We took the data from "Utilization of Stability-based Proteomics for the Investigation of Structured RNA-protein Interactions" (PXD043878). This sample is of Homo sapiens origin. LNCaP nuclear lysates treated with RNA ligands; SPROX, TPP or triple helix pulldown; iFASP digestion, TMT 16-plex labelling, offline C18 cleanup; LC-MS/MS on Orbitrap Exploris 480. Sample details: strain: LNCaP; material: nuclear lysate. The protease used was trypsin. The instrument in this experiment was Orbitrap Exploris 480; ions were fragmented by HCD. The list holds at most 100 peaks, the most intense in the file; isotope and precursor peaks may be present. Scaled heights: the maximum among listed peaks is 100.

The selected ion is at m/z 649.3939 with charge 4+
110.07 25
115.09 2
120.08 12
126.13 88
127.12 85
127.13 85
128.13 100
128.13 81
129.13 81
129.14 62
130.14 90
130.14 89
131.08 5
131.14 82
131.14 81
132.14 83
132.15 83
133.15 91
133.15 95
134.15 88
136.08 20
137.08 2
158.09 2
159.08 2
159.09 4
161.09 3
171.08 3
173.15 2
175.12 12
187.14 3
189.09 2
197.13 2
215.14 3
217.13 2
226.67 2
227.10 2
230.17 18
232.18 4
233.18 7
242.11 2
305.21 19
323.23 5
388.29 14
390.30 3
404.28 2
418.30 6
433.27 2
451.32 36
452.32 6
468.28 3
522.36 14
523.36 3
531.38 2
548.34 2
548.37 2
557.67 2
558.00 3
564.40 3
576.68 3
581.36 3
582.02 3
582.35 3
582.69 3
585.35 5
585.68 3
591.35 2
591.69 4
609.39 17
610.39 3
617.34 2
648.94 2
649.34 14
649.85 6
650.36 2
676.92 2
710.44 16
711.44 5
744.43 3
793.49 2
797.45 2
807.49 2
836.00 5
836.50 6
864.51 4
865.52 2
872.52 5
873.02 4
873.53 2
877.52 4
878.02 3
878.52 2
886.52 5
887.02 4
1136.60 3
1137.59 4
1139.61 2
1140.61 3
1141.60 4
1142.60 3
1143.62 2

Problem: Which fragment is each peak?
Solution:
120.08 immonium F
126.13 tag reporter
127.12 tag reporter
127.13 tag reporter
128.13 tag reporter
128.13 tag reporter
129.13 tag reporter
129.14 tag reporter
130.14 tag reporter
130.14 tag reporter
131.14 tag reporter
131.14 tag reporter
132.14 tag reporter
132.15 tag reporter
133.15 tag reporter
133.15 tag reporter
134.15 tag reporter
305.21 intact tag
390.30 a1
418.30 b1
451.32 y1
452.32 y1+i
522.36 y2
523.36 y2+i
557.67 b9^3
558.00 b9^3+i
591.35 b10^3
591.69 b10^3+i
609.39 y3
610.39 y3+i
676.92 b6-NH3^2
710.44 y4
711.44 y4+i
807.49 b8^2
836.00 b9^2
836.50 b9^2+i
877.52 b10-H2O^2
878.02 b10-H2O^2+i
878.52 b10-H2O^2+2i
886.52 b10^2
887.02 b10^2+i

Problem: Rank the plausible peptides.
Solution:
1) [+304.2071]-LRK[+304.2071]EFSPFGTITSAK[+304.2071] | almost certain

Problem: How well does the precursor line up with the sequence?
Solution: Referenced to the computed m/z of 649.3926, the error is +2.0 ppm.